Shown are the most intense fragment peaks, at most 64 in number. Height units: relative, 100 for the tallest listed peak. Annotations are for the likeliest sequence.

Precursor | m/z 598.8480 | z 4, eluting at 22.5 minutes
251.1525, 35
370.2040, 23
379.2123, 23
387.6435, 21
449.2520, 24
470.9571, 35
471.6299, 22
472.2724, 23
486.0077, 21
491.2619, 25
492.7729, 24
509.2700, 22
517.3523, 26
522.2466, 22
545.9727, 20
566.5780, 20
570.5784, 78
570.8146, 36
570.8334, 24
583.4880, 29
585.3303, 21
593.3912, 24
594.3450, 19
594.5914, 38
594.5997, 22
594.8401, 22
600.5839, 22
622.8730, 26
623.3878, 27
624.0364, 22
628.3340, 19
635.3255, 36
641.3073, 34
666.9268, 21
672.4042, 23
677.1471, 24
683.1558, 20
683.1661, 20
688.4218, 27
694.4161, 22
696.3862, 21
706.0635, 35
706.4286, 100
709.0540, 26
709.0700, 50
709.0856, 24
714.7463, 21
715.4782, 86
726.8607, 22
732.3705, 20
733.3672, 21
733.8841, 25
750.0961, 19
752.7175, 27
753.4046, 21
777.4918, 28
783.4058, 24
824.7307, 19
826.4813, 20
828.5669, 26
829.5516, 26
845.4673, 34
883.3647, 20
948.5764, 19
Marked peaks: 715.4782 [y6] | 828.5669 [y7] | 470.9571 [y12^3] | 714.7463 [y18^3] | 570.5784 [y19^4] | 251.1525 [b2] | 379.2123 [b3] | 635.3255 [b5] | 732.3705 [b6] | 845.4673 [b7] | 733.3672 [b12^2] | 594.3450 [prec-H2O^4] | 594.5914 [prec-NH3^4] | 522.2466 [int HQQQ] | 570.8334 [y19^4+i] | 594.5997 [prec-H2O^4+i] | 594.8401 [prec-NH3^4+i]
Peptide call: LHQQQPLHPEWAVLAKKQLK
Certainty: 90%
Molecular formula: C111H178N32O27
Precursor mass error: +3.7 ppm
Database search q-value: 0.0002
Protein: Methylmalonyl-CoA mutase, mitochondrial (Mmut, P16332)
Stretches of unproven order: P9-A12, A15-K20

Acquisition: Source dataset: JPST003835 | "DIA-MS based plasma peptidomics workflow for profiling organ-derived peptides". The sample was prepared from Mus musculus. Experimental condition: material: liver; extract: endogenous peptide extract. The peptides under study were measured in the absence of a protease digestion step. Spectrometer: timsTOF HT.